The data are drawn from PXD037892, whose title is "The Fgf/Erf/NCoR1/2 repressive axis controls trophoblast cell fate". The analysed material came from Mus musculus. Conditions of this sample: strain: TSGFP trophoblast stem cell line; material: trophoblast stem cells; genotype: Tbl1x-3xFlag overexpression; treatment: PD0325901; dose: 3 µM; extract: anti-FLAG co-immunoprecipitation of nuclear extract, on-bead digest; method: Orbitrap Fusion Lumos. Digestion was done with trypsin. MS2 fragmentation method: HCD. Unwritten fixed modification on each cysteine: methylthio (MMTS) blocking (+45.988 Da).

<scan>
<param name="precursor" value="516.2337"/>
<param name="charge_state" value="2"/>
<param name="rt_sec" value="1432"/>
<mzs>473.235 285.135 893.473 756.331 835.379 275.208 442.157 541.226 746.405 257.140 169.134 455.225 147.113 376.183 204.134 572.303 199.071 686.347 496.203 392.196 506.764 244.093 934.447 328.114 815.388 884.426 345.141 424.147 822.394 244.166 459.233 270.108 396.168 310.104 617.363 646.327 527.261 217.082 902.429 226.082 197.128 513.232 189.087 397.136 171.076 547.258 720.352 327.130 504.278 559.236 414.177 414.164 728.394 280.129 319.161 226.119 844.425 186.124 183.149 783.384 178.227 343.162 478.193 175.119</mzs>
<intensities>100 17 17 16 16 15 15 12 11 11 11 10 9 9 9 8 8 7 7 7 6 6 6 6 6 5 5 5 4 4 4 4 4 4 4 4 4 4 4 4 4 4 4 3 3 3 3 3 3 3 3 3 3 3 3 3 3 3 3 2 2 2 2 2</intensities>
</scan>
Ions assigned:
147.11 → y1
169.13 → int. VP-CO
186.12 → y2-H2O
189.09 → a2
197.13 → int. VP
199.07 → b2-H2O
204.13 → y2
217.08 → b2
226.08 → int. EN-H2O
244.09 → int. EN
270.11 → int. PGD
319.16 → y3
327.13 → int. PGDG
328.11 → b3-H2O
343.16 → int. ENV
376.18 → y4
442.16 → b4-H2O
455.23 → y5-H2O
473.24 → y5
541.23 → b5-H2O
559.24 → b5
572.30 → y6
686.35 → y7
815.39 → y8
902.43 → y9
Best match: ESENVPGDGK (0.99)
Mods: none
Precursor error: -3.7 ppm
Intensity explained: 53%
Protein match: E3 ubiquitin-protein ligase RBBP6 (Rbbp6, P97868)
Residues: 921-930
Taxon: Mus musculus
Measured neutral mass: 1030.453 Da
Residues the ladder does not order: none
Likely also present: HFELGGDKK [z=2] - y2 275.21, b2 285.14, b3 414.18, y5 504.28, b4 527.26, y6 617.36, y7 746.41, b7 756.33, b8 884.43, y8 893.47